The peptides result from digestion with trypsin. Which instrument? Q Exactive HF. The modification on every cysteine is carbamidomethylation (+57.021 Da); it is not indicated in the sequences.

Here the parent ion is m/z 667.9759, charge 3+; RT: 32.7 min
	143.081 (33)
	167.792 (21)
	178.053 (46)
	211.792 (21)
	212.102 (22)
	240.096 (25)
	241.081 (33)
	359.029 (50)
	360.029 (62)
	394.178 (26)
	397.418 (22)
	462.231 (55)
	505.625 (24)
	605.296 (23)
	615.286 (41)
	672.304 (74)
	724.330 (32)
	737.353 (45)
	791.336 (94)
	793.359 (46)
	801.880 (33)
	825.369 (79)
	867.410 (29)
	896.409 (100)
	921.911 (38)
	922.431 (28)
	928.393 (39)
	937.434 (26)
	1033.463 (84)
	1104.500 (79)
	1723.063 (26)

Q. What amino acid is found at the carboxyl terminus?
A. R (arginine).

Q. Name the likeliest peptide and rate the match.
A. AAQEEIQQAHATFDESAR (high, 90%)

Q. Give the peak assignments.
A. b2+ at 143.081; y4+ at 462.231; y12-NH3++ at 672.304; y6+ at 724.330; y13++ at 737.353; y14-NH3++ at 793.359; y14++ at 801.880; y7+ at 825.369; y8+ at 896.409; y16-NH3++ at 921.911; y9+ at 1033.463; y10+ at 1104.500

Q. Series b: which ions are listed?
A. b2.

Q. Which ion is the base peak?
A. For m/z 896.409, the assignment is y8+: the last 8 residues (ATFDESAR), charge 1+.

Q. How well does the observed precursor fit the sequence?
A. By calculation the m/z is 667.9802, which means an error of -6.5 ppm.